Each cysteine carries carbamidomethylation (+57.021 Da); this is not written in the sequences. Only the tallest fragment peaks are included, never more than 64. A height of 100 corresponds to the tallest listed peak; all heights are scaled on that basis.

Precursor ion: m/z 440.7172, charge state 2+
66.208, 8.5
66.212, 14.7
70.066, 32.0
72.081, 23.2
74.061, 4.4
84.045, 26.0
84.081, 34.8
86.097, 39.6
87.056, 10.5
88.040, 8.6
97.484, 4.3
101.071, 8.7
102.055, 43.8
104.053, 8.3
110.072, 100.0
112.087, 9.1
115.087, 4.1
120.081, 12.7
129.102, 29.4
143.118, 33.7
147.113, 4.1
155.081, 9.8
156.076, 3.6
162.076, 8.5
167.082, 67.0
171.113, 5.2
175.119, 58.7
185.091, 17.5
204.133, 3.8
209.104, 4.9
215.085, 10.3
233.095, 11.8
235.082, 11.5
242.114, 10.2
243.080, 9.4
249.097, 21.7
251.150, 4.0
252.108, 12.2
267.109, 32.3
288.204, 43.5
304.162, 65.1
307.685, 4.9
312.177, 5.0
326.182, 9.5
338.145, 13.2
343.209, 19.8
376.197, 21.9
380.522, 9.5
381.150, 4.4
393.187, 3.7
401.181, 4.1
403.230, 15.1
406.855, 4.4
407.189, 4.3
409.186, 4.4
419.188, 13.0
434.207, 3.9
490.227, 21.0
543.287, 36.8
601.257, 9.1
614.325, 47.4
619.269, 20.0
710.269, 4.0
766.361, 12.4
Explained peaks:
ion	m/z
y1	175.119
y3	343.209
y5	543.287
y6	614.325
y7++	376.197
b2	267.109
b3	338.145
b4	409.186
y3-NH3	326.182
b2-H2O	249.097
a1	102.055
immonium P	70.066
immonium E-H2O	84.045
immonium H	110.072
immonium R-NH3	112.087
Proposed peptides: {"(+42.01)-SHAAEPAR": 0.99}
Modifications: acetylation on the N-terminus | Chemical formula: C36H57N13O13 | Calculated mass: 879.4199 Da | Error: -0.0 ppm | Bonds covered: 6 of 7 | Source protein: Transcription factor E3 (Tfe3, Q64092) | Residues: 2-9 | Observed mass: 879.420 Da

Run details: Organism(s): Mus musculus. The sample: strain: Pkd1 flox/flox; Pax8rtTA; TetOCre; material: primary kidney cell culture; extract: anti-Anks3 immunoprecipitate, 75 kDa gel band. Protein digestion was performed with trypsin. Note that the instrument was Q Exactive Plus.